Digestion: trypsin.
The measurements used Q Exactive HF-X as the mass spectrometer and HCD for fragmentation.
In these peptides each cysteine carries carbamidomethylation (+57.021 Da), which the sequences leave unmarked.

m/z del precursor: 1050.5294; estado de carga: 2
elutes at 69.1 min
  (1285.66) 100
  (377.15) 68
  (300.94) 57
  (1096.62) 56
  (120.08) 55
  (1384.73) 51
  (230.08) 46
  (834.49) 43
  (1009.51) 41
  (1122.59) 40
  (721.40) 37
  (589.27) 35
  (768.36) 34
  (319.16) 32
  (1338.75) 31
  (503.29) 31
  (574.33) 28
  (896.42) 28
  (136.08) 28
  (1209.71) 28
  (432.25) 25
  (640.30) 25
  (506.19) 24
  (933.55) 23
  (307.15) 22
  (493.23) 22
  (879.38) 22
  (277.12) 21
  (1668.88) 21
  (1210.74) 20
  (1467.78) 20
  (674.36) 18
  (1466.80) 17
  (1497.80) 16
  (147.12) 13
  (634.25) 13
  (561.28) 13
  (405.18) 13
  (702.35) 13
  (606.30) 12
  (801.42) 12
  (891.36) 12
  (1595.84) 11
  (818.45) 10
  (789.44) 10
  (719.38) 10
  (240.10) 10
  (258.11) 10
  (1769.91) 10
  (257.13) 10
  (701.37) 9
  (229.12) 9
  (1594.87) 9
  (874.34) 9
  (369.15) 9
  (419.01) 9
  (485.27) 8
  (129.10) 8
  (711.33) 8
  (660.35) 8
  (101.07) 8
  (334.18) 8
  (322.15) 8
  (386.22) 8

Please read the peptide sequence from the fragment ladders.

Precursor neutral mass is 2099.044 Da (m/z 1050.5294, charge state 2+).

Starting from water plus a proton (19.018), the y series reads from the C-terminus:
y1 147.12: +128.10 = K
y3 319.16: +172.04 = a gap that may be D + G (this step gives no order)
y4 432.25: +113.09 = L/I
y5 503.29: +71.04 = A
y6 574.33: +71.04 = A
y7 721.40: +147.07 = F
y8 834.49: +113.09 = L/I
y9 933.55: +99.06 = V
y10 1096.62: +163.07 = Y
y11 1209.71: +113.09 = L/I
y12 1338.75: +129.04 = E
y13 1466.80: +128.05 = Q
y14 1594.87: +128.07 = Q
Subtract the last y ion from the whole peptide (MH+): 505.18 = a gap (residues unknown)

Start at 1.007 (a proton) and follow the b series from the N-terminus:
b2 230.08: +229.07 = a gap that may be D + N (this step gives no order)
b3 377.15: +147.07 = F
b4 506.19: +129.04 = E
b5 634.25: +128.06 = Q
b7 891.36: +257.11 = a gap that may be A + W, or E + Q (this step gives no order)

Combined: [gap 229.07]FEQQELYVLFAAL[gap 172.04]K. These steps give only the mass of each gap. Leu and Ile weigh the same, so both are written L.

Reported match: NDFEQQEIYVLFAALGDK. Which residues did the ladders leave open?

ND weighs 229.070, for the gap of 229.07.
GD weighs 172.048, for the gap of 172.04.
The whole peptide comes to 2099.021 Da, against 2099.044 measured.

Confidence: 0.99
Interpreted peaks: 101.07 -> immonium Q, 120.08 -> immonium F, 129.10 -> y1-H2O+, 136.08 -> immonium Y, 147.12 -> y1+, 230.08 -> b2+, 240.10 -> int(EQ-H2O), 257.13 -> int(QQ), 258.11 -> int(EQ), 277.12 -> int(FE), 319.16 -> y3+, 377.15 -> b3+, 405.18 -> int(FEQ), 432.25 -> y4+, 485.27 -> y5-H2O+, 503.29 -> y5+, 506.19 -> b4+, 574.33 -> y6+, 634.25 -> b5+, 721.40 -> y7+, 834.49 -> y8+, 874.34 -> b7-NH3+, 891.36 -> b7+, 933.55 -> y9+, 1096.62 -> y10+, 1209.71 -> y11+, 1338.75 -> y12+, 1466.80 -> y13+, 1594.87 -> y14+